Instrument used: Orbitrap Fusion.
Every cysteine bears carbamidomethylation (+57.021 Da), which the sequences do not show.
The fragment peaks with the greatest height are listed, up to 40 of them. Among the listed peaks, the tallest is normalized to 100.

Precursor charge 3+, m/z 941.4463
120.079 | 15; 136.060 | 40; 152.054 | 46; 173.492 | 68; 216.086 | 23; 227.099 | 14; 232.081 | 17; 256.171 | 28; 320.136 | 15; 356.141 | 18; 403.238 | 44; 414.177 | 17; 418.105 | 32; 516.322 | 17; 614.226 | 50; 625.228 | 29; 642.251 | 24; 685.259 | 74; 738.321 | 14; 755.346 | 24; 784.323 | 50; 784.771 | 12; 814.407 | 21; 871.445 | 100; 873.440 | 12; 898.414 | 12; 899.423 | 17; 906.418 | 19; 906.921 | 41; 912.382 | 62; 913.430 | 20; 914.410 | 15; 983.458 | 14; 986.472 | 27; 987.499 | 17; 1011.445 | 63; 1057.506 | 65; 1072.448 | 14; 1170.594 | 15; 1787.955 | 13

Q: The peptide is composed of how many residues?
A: The peptide has 25 residues.

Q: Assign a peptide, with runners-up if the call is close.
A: [Acetyl]-AHS[Phospho]PVAVQVPGMQNNIADPEELFTK[Label:13C(6)15N(2)] (99%)

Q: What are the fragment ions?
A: 256.171 (y2), 403.238 (y3), 516.322 (y4), 871.445 (y7), 986.472 (y8), 1057.506 (y9), 1170.594 (y10), 906.418 (y16²⁺), 418.105 (b3), 614.226 (b5), 685.259 (b6), 784.323 (b7), 912.382 (b8), 1011.445 (b9), 120.079 (y2-NH3²⁺), 755.346 (y13-NH3²⁺), 320.136 (b3-H3PO4), 814.407 (b8-H3PO4), 983.458 (a9), 227.099 (PE internal), 356.141 (PEE internal), 414.177 (PGMQ internal), 642.251 (PGMQNN internal), 906.921 (y16²⁺ M+1)

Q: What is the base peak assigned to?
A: m/z: 871.445 | Ion: y7 | Description: the last 7 residues (PEELFTK), charge 1+

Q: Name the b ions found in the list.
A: b3, b5, b6, b7, b8 and b9.

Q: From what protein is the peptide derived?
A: Serine/threonine-protein kinase 26 (STK26, Q9P289), residues 2 to 26.